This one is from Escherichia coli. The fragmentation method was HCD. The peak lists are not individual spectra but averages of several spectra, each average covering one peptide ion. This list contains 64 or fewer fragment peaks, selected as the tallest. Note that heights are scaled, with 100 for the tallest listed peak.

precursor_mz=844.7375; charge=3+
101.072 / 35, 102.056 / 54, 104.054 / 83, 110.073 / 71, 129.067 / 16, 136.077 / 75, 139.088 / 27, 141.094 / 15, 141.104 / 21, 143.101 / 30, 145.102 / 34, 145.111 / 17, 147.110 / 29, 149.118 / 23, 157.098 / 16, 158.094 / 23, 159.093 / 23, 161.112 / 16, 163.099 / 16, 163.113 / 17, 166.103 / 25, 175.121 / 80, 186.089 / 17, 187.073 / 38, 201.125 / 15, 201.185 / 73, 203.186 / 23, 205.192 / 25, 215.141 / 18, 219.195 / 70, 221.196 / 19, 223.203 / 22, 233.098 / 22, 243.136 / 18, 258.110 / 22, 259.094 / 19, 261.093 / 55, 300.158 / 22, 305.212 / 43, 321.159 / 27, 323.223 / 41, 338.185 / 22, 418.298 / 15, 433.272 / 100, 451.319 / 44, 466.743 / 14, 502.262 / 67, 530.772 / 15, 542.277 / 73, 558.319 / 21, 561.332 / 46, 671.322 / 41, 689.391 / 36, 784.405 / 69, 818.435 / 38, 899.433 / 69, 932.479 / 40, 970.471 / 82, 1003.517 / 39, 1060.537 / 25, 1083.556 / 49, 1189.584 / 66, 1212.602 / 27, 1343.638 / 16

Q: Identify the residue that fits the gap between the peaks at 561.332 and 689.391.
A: Measured gap 128.059 versus residue mass 128.059: a match to glutamine (Q).

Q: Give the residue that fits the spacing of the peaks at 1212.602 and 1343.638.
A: A difference of 131.036 is observed; it matches methionine (M), residue mass 131.040.

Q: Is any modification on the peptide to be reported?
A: Yes. The peptide carries the following: an iTRAQ 8-plex tag on the N-terminus.

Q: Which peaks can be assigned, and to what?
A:
175.121: y1 +R
338.185: y2 +Y
542.277: y4 +GF
671.322: y5 +E
784.405: y6 +L
899.433: y7 +D
970.471: y8 +A
1083.556: y9 +L
1212.602: y10 +E
1343.638: y11 +M
433.272: b1 +[iTRAQ8plex]-Q
561.332: b2 +Q
689.391: b3 +Q
818.435: b4 +E
932.479: b5 +N
1003.517: b6 +A
1060.537: b7 +G
1189.584: b8 +E
158.094: y1-17
321.159: y2-17
129.067: int AG
186.089: int NA
187.073: int GE
215.141: int EL-28
233.098: int EM-28
243.136: int EL
258.110: int QE
261.093: int EM
300.158: int LAD
101.072: immonium Q
102.056: immonium E
104.054: immonium M
136.077: immonium Y
305.212: tag ion

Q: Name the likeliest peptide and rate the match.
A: [iTRAQ8plex]-QQQENAGEMELADLEGFYR
Confidence in the match: 99%

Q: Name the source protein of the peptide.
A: Arginine--tRNA ligase (argS, P11875), residues 176 to 194.